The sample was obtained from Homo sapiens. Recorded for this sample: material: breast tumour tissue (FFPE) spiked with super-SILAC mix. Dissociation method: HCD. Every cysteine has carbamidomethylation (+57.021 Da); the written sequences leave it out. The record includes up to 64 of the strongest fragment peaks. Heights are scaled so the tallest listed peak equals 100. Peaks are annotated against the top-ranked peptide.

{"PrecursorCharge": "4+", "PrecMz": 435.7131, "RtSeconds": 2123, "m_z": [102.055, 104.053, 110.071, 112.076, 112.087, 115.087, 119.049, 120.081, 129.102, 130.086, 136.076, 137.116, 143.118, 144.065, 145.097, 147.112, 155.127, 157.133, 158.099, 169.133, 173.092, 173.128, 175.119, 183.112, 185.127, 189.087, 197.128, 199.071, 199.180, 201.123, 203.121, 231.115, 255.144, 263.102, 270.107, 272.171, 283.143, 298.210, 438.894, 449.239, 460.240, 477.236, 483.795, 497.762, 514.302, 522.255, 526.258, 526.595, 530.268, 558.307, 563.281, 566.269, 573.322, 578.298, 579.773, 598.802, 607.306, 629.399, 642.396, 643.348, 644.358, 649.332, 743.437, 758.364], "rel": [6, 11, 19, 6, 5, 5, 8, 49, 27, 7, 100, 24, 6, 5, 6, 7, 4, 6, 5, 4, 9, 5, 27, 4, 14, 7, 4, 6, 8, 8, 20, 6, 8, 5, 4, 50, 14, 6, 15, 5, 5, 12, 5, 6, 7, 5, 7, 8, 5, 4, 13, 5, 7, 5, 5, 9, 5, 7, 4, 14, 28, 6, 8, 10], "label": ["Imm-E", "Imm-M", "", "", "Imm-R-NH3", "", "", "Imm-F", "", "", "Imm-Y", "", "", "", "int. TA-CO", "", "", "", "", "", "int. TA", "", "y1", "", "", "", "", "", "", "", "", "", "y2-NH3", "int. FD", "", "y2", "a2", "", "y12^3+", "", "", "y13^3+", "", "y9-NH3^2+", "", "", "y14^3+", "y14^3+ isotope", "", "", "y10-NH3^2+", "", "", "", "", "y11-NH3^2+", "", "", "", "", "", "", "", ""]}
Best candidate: YFDTAMSRPGRGEPR
Certainty: probable
PTMs: none
Precursor mass error: +1.4 ppm
Matched intensity: 50%